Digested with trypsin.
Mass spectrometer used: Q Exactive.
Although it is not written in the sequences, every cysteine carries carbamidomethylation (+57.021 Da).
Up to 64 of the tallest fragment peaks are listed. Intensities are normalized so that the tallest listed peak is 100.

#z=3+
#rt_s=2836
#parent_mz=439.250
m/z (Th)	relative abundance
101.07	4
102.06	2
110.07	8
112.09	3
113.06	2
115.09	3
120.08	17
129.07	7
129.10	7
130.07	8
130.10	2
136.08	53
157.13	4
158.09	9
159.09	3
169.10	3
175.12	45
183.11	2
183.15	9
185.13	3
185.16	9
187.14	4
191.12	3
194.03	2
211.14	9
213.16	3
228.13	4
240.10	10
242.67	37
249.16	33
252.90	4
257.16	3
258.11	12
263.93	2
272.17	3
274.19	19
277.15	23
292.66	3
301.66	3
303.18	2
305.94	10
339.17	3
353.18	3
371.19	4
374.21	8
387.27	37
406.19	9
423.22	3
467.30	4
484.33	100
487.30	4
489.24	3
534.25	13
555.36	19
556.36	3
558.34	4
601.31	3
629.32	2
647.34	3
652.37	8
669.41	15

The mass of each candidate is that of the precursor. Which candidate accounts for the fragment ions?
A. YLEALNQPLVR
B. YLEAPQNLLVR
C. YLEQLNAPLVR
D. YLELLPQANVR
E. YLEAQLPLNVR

C fits best. The number of matched b and y ions is 7 for A, 5 for B, 11 for C, 4 for D and 4 for E.

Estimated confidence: near certain, 99%
Matched peaks: 101.07 -> Q immonium, 102.06 -> E immonium, 112.09 -> R-NH3 immonium, 136.08 -> Y immonium, 158.09 -> y1-NH3, 169.10 -> int(AP), 175.12 -> y1, 183.15 -> int(PL-CO), 185.16 -> int(LV-CO), 211.14 -> int(PL), 213.16 -> int(LV), 228.13 -> int(LN), 240.10 -> int(EQ-H2O), 242.67 -> y4++, 249.16 -> a2, 257.16 -> y2-NH3, 258.11 -> int(EQ), 274.19 -> y2, 277.15 -> b2, 353.18 -> int(LEQ-H2O), 371.19 -> int(LEQ), 387.27 -> y3, 406.19 -> b3, 467.30 -> y4-NH3, 484.33 -> y4, 534.25 -> b4, 555.36 -> y5, 647.34 -> b5, 652.37 -> y6-NH3, 669.41 -> y6